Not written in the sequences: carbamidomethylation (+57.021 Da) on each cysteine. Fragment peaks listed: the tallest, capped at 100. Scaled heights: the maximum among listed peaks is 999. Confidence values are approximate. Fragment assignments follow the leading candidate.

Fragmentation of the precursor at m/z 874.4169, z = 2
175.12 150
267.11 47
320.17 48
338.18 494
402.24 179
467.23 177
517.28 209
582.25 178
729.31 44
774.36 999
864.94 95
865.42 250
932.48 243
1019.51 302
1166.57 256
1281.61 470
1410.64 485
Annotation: 175.12 y1, 402.24 y3, 517.28 y4, 932.48 y9, 1019.51 y10, 1166.57 y11, 1281.61 y12, 1410.64 y13, 774.36 y14 2+, 338.18 b3, 467.23 b4, 582.25 b5, 729.31 b6, 320.17 b3-H2O, 865.42 p-H2O 2+, 267.11 internal HE
Candidate sequences: {"SLHEDFSGSTGIDLNR": "99%"}
Chemical formula: C73H114N22O28
Monoisotopic mass: 1746.8173 Da
Mass error: +1.1 ppm
Bonds covered: 9 of 15
Protein: Aspartyl/glutamyl-tRNA(Asn/Gln) amidotransferase subunit B (gatB, Q88PC0)
Protein positions: 131-146
Organism: Pseudomonas putida
Stretches of unproven order: S1-L2, G8-I12, L14-N15

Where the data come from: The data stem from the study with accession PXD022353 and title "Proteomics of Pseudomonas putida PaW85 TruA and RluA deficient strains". Organism of origin: Pseudomonas putida KT2440. Sample details: strain: PaW85 (KT2440 isogenic); material: whole cells; genotype: rluA deletion; medium: M9 glucose + casamino acids; time: mid-log phase. The sample was digested using trypsin. Recorded on LTQ Orbitrap XL.